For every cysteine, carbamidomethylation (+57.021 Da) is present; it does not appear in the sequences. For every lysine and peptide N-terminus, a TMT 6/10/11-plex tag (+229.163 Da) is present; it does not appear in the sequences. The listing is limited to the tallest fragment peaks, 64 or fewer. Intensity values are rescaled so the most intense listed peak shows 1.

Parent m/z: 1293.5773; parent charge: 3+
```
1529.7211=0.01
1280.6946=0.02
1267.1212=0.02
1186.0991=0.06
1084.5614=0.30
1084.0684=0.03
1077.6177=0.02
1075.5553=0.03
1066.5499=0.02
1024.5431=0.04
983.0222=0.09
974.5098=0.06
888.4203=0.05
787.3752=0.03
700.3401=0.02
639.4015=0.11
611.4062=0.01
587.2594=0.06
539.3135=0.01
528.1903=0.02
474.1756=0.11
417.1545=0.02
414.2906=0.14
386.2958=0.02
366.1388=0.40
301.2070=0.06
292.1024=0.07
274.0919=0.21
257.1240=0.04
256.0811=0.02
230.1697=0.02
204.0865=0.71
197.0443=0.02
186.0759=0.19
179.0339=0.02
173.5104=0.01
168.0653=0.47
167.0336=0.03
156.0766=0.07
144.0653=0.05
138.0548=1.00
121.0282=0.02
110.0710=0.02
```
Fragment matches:
ion	m/z
HexNAc fragment	138.0548
HexNAc	204.0865
HexNAc-2H2O	168.0653
HexHexNAc	366.1388
Y1^2+	1084.5614
NeuAc-H2O	274.0919
HexNAc-H2O	186.0759
b2	414.2906
y4	474.1756
b4	639.4015
Y0^2+	983.0222
NeuAc	292.1024
y1	156.0766
b1	301.2070
y5	587.2594
Y2^2+	1186.0991
y8	888.4203
HexNAc fragment	144.0653
y2	257.1240
y7	787.3752
y6	700.3401
Y3^2+	1267.1212
immonium H	110.0710
a2	386.2958
b8	1077.6177
y3	417.1545
cleaved tag	230.1697
Hex2HexNAc	528.1903
a4	611.4062
Candidate sequences:
1. ALPQPQN[Glycan:HexNAc4Hex5NeuAc1]VTSLLGCTH (confidence 0.90)
Chemical formula: C155[13C]4H261N28[15N]O79S | Monoisotopic mass: 3877.7123 Da | Error: -0.6 ppm | Bond coverage: 11 of 15 | Order not shown by the fragments: P3-Q4, P5-V8

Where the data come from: Sample source (organism): Homo sapiens. Experimental condition: material: pituitary tumour tissue; clinical group: non-functioning pituitary tumour; extract: TiO2 phosphopeptide enrichment; tmt channels: non-invasive/non-recurrent (126), invasive (127, 129), recurrent (130); fraction: bRPLC fraction 7. The protein sample was treated with trypsin for digestion. The spectra come from LTQ Orbitrap, and fragmentation was by HCD.